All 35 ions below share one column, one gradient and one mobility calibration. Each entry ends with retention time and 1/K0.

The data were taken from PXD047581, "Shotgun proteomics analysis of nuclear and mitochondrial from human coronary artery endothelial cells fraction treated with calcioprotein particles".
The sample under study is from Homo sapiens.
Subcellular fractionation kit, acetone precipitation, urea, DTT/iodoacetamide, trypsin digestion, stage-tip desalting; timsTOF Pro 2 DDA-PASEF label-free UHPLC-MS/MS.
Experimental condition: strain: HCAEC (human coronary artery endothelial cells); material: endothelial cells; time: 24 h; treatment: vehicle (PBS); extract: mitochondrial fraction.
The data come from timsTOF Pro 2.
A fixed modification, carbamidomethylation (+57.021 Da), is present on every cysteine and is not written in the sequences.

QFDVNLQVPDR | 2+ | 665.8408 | 32.8 min | 0.962
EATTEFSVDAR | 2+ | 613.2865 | 18.9 min | 0.891
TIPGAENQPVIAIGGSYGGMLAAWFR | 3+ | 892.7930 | 53.1 min | 1.158
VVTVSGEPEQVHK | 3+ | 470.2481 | 12.1 min | 0.794
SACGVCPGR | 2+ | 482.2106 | 8.6 min | 0.787
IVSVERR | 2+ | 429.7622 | 8.6 min | 0.785
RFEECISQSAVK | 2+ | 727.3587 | 15.0 min | 1.023
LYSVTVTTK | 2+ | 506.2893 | 18.9 min | 0.842
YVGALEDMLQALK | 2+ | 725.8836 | 50.1 min | 1.002
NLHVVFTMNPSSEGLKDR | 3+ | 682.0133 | 28.8 min | 0.910
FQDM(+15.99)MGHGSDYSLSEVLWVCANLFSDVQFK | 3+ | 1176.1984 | 53.1 min | 1.158
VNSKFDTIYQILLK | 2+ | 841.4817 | 44.8 min | 1.097
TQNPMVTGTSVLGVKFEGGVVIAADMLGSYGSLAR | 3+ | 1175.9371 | 52.7 min | 1.222
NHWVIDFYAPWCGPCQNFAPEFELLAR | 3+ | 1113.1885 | 52.8 min | 1.073
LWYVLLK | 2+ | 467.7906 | 42.4 min | 0.863
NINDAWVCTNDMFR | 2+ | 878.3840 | 40.5 min | 1.061
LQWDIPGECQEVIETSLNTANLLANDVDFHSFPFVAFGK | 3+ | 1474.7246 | 54.7 min | 1.278
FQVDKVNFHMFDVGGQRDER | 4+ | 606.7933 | 33.9 min | 0.869
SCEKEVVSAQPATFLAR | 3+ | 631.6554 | 26.4 min | 0.829
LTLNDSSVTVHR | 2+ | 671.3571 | 18.0 min | 0.977
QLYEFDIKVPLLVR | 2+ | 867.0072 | 48.5 min | 1.133
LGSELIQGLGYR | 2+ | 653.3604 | 35.7 min | 0.943
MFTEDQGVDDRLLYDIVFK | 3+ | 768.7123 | 50.5 min | 0.910
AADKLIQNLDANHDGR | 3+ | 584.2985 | 17.2 min | 0.866
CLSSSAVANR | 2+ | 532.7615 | 10.2 min | 0.864
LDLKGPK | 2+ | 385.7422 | 11.0 min | 0.770
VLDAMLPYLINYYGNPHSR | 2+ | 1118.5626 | 48.6 min | 1.319
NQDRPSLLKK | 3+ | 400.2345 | 8.9 min | 0.701
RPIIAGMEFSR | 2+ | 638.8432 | 25.4 min | 0.952
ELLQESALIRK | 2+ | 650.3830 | 24.0 min | 0.976
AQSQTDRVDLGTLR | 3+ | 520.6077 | 18.6 min | 0.786
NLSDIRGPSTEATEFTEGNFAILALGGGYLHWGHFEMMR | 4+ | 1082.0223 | 51.9 min | 1.192
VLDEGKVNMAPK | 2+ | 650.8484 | 14.8 min | 0.983
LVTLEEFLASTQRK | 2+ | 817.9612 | 43.1 min | 1.109
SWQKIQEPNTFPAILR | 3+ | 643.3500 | 38.0 min | 0.846